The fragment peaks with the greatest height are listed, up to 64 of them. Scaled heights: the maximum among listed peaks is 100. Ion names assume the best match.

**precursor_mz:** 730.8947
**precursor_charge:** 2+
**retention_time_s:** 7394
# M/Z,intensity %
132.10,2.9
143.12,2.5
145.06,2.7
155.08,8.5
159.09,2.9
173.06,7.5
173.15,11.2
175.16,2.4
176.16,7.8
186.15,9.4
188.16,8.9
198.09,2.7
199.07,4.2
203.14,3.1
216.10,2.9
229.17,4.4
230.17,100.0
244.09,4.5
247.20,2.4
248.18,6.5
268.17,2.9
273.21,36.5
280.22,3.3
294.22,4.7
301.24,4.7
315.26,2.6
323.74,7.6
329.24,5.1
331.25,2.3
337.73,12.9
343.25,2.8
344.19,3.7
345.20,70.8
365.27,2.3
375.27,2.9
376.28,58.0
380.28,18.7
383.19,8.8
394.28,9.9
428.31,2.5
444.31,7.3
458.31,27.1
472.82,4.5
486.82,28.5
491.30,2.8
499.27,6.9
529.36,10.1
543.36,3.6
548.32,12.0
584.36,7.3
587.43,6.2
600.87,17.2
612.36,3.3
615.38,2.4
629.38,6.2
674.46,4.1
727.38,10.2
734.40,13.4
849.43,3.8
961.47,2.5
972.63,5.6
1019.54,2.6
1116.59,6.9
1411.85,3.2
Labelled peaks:
y1: 376.28
y2: 491.30
y3: 548.32
y4: 734.40
y5: 849.43
y7: 1019.54
y8: 1116.59
b1: 345.20
b3: 499.27
b4: 612.36
b5: 727.38
a4: 584.36
internal PGI: 268.17
internal PGID: 383.19
immonium W: 159.09
intact tag: 230.17
First choice: [+229.1629]-DPGIDWGDK[+229.1629]
P(correct): 99%
Intensity explained: 48%
Protein's organism: Emiliania huxleyi
Observed mass: 1459.775 Da

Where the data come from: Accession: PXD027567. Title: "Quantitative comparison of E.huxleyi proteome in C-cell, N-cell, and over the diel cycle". The sample comes from Emiliania huxleyi. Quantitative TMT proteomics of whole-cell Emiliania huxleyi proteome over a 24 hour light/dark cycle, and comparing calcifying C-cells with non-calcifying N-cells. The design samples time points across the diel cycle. Protein digestion was performed with trypsin. Peptides were fragmented with HCD and the spectra were recorded on Q Exactive HF.